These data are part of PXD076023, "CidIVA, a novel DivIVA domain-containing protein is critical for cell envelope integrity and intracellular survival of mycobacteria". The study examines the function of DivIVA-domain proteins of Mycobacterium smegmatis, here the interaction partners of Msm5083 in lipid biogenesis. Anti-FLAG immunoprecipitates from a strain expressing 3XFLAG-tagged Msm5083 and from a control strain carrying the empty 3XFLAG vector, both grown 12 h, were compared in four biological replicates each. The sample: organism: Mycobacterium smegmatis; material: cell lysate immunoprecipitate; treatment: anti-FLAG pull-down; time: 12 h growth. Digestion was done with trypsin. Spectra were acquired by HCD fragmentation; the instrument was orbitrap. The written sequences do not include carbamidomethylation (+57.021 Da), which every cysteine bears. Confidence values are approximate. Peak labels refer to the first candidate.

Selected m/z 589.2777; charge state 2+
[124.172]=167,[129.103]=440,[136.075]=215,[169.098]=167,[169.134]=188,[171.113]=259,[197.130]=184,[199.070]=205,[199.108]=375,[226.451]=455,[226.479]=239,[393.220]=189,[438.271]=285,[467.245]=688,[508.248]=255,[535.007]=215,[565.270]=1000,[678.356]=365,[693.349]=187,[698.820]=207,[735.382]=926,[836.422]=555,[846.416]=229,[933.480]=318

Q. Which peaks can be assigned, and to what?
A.
internal GI 171.11
internal PT 199.11
y3 393.22
y9^2+ 467.25
y4 508.25
y5 565.27
y6 678.36
y7 735.38
y8 836.42
y9 933.48

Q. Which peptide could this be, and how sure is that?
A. EDPTGIGDAFR - 99%

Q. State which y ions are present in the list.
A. y3, y4, y5, y6, y7, y8 and y9.

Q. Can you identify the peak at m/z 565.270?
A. m/z 565.270 represents y5, namely the last 5 residues (GDAFR), charge 1+.

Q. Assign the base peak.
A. The ion y5 accounts for m/z 565.270: the last 5 residues (GDAFR), charge 1+.